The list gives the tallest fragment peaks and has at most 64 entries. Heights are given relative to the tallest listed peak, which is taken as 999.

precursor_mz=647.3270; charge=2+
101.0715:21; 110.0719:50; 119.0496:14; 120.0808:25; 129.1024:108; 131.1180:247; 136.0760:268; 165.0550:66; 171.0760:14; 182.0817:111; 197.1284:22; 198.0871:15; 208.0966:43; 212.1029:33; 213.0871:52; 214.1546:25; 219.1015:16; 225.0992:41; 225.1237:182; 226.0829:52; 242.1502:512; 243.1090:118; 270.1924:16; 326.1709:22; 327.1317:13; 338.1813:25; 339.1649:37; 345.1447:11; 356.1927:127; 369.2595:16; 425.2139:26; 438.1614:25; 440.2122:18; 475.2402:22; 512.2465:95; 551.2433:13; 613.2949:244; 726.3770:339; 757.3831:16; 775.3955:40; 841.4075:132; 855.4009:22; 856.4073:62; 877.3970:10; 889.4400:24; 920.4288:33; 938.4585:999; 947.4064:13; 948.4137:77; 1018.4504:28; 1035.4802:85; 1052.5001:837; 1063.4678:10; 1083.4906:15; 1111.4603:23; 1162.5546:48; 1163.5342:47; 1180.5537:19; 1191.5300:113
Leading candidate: IQNPDITSSRY
Confidence: 0.99
PTMs: none; Molecular formula: C55H88N16O20; Share of listed intensity explained: 78%; Backbone bonds with an ion: 10 of 10; Protein: Actin nucleation-promoting factor WAS (WAS, P42768); Residues: 202-212; Organism: Homo sapiens
Fragment matches: 101.0715 immonium Q; 136.0760 immonium Y; 182.0817 y1; 212.1029 internal NP; 213.0871 internal PD; 214.1546 a2; 225.1237 b2-NH3; 242.1502 b2; 243.1090 internal QN; 326.1709 internal PDI; 327.1317 internal NPD; 338.1813 y2; 339.1649 b3-NH3; 356.1927 b3; 425.2139 y3; 440.2122 internal NPDI; 512.2465 y4; 551.2433 b5-NH3; 613.2949 y5; 726.3770 y6; 841.4075 y7; 938.4585 y8; 1035.4802 y9-NH3; 1052.5001 y9; 1162.5546 y10-H2O; 1163.5342 y10-NH3; 1180.5537 y10

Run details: The sample comes from Homo sapiens. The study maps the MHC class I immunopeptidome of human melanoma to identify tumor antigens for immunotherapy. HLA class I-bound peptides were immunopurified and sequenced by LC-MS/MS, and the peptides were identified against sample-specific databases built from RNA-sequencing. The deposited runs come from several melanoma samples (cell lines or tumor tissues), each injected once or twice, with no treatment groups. Sample conditions: extract: MHC class I immunoprecipitated peptides. Protease treatment was omitted before the peptides were measured. The spectra were recorded on orbitrap.